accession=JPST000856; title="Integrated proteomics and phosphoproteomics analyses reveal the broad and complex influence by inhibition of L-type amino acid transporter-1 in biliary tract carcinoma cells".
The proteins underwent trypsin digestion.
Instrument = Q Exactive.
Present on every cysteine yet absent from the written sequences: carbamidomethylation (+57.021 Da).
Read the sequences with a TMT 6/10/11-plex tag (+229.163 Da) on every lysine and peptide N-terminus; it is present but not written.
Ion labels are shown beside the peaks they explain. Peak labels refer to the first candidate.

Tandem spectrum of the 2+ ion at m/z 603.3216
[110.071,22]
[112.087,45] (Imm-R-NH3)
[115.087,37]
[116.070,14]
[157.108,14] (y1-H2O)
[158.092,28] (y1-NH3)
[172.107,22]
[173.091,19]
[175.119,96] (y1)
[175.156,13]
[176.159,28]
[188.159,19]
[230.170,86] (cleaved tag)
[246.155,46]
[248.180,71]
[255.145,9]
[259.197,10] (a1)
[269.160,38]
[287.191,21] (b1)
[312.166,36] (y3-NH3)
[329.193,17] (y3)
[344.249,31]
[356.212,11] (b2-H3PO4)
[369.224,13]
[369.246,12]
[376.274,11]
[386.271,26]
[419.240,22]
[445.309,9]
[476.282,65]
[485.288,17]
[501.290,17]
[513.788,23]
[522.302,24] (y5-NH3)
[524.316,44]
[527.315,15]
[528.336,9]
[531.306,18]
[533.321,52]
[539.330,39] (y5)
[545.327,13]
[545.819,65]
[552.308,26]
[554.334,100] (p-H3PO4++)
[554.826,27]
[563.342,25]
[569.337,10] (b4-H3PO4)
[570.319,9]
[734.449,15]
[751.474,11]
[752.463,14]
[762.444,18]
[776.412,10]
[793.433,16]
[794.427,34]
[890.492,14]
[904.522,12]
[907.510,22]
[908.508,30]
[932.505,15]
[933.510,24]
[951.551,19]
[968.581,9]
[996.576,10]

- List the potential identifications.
  GS[Phospho]GRPLPGR (confidence 99%)

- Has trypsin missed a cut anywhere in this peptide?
  No site was missed.